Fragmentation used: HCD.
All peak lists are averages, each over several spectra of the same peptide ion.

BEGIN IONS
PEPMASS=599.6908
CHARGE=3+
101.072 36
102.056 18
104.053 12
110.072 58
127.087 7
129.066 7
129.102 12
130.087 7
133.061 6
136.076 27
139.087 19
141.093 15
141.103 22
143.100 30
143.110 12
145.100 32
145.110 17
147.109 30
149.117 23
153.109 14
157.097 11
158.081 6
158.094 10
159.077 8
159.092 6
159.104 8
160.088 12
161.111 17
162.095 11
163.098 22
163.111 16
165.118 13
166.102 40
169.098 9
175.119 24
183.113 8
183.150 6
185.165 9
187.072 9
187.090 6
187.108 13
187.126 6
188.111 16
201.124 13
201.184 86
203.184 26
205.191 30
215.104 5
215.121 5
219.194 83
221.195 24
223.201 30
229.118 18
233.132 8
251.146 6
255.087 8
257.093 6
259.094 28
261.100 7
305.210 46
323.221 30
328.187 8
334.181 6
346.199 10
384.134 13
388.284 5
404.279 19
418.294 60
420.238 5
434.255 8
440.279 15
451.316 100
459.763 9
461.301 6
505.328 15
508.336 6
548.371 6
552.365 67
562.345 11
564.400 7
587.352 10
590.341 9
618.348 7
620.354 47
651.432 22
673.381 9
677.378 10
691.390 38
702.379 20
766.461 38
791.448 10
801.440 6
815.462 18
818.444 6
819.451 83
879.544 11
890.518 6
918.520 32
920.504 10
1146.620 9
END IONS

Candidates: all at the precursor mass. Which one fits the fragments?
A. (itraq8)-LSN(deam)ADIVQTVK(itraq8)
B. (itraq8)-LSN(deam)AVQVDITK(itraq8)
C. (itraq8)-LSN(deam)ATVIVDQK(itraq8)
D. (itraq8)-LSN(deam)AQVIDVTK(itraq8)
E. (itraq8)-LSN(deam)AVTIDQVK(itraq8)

Candidate D: (itraq8)-LSN(deam)AQVIDVTK(itraq8). Matched b and y ions stand at 7 for A, 9 for B, 5 for C, 13 for D and 5 for E.

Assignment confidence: high
Assignments: [(101.072, "Q immonium"), (305.210, "cleaved tag"), (328.187, "int VID"), (418.294, "b1+"), (440.279, "y5++"), (451.316, "y1+"), (505.328, "b2+"), (552.365, "y2+"), (620.354, "b3+"), (651.432, "y3+"), (673.381, "b4-H2O+"), (691.390, "b4+"), (766.461, "y4+"), (791.448, "a5+"), (801.440, "b5-H2O+"), (819.451, "b5+"), (879.544, "y5+"), (890.518, "a6+"), (918.520, "b6+"), (1146.620, "b8+")]